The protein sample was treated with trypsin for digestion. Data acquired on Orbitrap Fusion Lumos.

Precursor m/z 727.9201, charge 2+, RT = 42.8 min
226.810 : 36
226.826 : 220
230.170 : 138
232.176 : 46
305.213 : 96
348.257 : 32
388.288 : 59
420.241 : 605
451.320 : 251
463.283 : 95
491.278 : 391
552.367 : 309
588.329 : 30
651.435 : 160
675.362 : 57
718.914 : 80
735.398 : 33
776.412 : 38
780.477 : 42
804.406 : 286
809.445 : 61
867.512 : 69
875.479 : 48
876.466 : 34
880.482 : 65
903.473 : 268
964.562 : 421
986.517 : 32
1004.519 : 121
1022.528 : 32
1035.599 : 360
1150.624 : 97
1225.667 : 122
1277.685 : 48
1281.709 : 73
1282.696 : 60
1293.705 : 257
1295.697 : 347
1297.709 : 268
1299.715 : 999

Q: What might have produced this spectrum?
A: (tmtpro)-DAPSEVTK(tmtpro) 0.99

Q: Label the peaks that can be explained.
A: 305.213 = whole tag; 420.241 = b1; 451.320 = y1; 463.283 = a2; 491.278 = b2; 552.367 = y2; 588.329 = b3; 651.435 = y3; 675.362 = b4; 718.914 = parent-18^2+; 776.412 = a5; 780.477 = y4; 804.406 = b5; 867.512 = y5; 875.479 = a6; 903.473 = b6; 964.562 = y6; 986.517 = b7-18; 1004.519 = b7; 1035.599 = y7

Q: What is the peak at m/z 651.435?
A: It is y3 at m/z 651.435: the last 3 residues (VTK), charge 1+.

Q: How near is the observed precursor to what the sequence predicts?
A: Error in ppm: -1.2 (calculated m/z 727.9210).

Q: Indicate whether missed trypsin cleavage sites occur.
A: None were missed.